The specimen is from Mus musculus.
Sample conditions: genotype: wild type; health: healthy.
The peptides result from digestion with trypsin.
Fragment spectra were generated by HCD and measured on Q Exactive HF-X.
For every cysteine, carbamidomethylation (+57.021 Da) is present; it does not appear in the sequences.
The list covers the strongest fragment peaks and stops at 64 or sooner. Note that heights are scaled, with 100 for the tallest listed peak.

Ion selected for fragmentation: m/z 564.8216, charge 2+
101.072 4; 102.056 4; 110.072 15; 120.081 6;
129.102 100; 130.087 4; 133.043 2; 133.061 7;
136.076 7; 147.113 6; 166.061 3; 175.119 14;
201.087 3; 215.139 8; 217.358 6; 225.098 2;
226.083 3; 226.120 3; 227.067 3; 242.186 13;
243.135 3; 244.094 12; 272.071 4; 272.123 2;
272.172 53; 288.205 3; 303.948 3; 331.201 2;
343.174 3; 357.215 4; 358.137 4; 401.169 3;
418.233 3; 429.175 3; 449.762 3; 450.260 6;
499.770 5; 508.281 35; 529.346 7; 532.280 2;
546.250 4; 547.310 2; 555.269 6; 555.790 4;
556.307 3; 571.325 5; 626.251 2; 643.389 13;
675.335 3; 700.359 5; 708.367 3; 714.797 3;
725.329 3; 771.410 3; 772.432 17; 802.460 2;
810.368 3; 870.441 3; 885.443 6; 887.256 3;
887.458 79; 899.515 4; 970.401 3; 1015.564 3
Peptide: LKDENGALIR, very high
Modifications: none; Formula: C48H85N15O16; Calculated monoisotopic mass: 1127.6299 Da; Intensity explained: 36%; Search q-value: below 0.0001; Precursor neutral mass: 1127.629 Da; Order not shown by the fragments: G6-L8
Annotation:
101.072 4 "?"; 102.056 4 "immonium E"; 110.072 15 "?"; 120.081 6 "?";
129.102 100 "?"; 130.087 4 "?"; 133.043 2 "?"; 133.061 7 "?";
136.076 7 "?"; 147.113 6 "?"; 166.061 3 "?"; 175.119 14 "y1";
201.087 3 "?"; 215.139 8 "?"; 217.358 6 "?"; 225.098 2 "?";
226.083 3 "?"; 226.120 3 "?"; 227.067 3 "?"; 242.186 13 "b2";
243.135 3 "?"; 244.094 12 "?"; 272.071 4 "?"; 272.123 2 "?";
272.172 53 "?"; 288.205 3 "y2"; 303.948 3 "?"; 331.201 2 "?";
343.174 3 "?"; 357.215 4 "b3"; 358.137 4 "?"; 401.169 3 "?";
418.233 3 "?"; 429.175 3 "?"; 449.762 3 "?"; 450.260 6 "?";
499.770 5 "y9-17(2+)"; 508.281 35 "y9(2+)"; 529.346 7 "y5"; 532.280 2 "?";
546.250 4 "?"; 547.310 2 "?"; 555.269 6 "?"; 555.790 4 "?";
556.307 3 "prec-17(2+)"; 571.325 5 "?"; 626.251 2 "?"; 643.389 13 "y6";
675.335 3 "?"; 700.359 5 "?"; 708.367 3 "?"; 714.797 3 "?";
725.329 3 "?"; 771.410 3 "?"; 772.432 17 "y7"; 802.460 2 "?";
810.368 3 "?"; 870.441 3 "y8-17"; 885.443 6 "?"; 887.256 3 "?";
887.458 79 "y8"; 899.515 4 "?"; 970.401 3 "?"; 1015.564 3 "?"
Probably mixed in: DQNAEALDPR (2+, m/z 564.77): 244.094 b2 | 272.172 y2 | 358.137 b3 | 429.175 b4 | 571.325 y5 | 700.359 y6 | 885.443 y8